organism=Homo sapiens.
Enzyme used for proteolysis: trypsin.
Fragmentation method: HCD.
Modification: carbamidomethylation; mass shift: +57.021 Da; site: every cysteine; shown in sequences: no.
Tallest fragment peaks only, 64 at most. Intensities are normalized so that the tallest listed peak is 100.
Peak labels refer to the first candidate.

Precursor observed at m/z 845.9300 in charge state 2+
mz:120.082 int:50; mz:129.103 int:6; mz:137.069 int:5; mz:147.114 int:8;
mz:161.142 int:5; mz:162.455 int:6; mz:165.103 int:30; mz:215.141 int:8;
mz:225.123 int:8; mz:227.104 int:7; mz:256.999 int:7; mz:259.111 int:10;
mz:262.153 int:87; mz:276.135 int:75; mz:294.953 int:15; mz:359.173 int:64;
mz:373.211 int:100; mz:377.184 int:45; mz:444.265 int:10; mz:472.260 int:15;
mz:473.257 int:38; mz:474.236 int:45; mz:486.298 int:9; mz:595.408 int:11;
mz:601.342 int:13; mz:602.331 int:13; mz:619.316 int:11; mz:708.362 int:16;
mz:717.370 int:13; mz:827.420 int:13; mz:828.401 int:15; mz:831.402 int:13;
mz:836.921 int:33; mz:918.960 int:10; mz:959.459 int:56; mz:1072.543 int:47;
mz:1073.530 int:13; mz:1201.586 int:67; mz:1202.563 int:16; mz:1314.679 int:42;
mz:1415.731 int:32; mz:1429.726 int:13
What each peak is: 262.153 = y2 +SR, 601.342 = y5 +KPN, 831.402 = y7 +N[+0.9840]D, 959.459 = y8 +Q, 1072.543 = y9 +L, 1201.586 = y10 +E, 1314.679 = y11 +I, 1415.731 = y12 +T, 708.362 = y12++, 276.135 = b2 +FQ, 377.184 = b3 +T, 619.316 = b5 +IE, 259.111 = b2-NH3, 359.173 = b3-H2O, 472.260 = b4-H2O, 836.921 = p-H2O++, 215.141 = int TI, 120.082 = imm F
Candidate: FQTIELQN[+0.9840]DKPNSR - 0.95
Modified residues: deamidation on N8
Elemental formula: C72H115N21O26
Precursor error: +7.8 ppm
Share of listed intensity explained: 62%
Bonds covered: 8 of 13
Protein: Serine/threonine-protein phosphatase 2A regulatory subunit B'' subunit alpha (PPP2R3A, Q06190)
Position in protein: 348-361
Organism: Homo sapiens
Stretches of unproven order: F1-Q2, N8-D9, K10-N12, S13-R14